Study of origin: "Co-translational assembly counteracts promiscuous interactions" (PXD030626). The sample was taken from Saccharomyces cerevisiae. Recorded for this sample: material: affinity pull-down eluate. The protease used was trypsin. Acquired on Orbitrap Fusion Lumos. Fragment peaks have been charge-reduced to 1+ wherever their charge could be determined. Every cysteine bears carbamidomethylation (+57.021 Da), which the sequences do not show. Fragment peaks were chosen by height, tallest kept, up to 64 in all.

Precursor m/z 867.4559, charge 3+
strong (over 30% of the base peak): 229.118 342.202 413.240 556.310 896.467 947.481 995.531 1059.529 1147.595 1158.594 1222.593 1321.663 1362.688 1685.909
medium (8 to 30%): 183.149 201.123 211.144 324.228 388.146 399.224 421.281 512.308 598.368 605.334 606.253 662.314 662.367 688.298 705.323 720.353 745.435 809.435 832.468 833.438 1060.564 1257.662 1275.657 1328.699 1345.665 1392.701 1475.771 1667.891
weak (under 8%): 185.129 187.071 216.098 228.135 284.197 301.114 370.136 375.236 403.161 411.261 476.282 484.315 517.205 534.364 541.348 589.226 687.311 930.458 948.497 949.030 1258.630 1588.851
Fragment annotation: y_15 (1685.909) | y_12 (1362.688) | y_10 (1147.595) | y_8 (947.481) | y_9 (1060.564) | y_6 (720.353) | y_13 (1475.771) | y_11 (1275.657) | y_15-H2O (1667.891) | y_7 (833.438) | y_12-NH3 (1345.665) | b_6 (606.253) | internal-IPL (324.228) | b_4 (388.146) | b_7 (705.323) | b_7-NH3 (688.298) | internal-PIPL (421.281) | b_6-NH3 (589.226) | b_2 (187.071) | b_3 (301.114) | b_5-H2O (517.205) | y_4 (476.282) | y_11-NH3 (1258.630) | b_4-H2O (370.136) | internal-PLIS (411.261) | y_14 (1588.851) | internal-PIPLI (534.364) | b_7-H2O (687.311) | y_3 (375.236) | y_8-NH3 (930.458)
Interpretation: DANSFAVPIPLISQSLNLDETTVR (0.99)
Molecular formula: C114H186N30O39
Calculated mass: 2599.3493 Da
From protein: Replication factor A protein 2 (RFA2, P26754)
Location: 226-249
Precursor neutral mass: 2599.346 Da
Residues the ladder does not order: D1-A2, F5-A6, P8-I9, D19-E20, T22-R24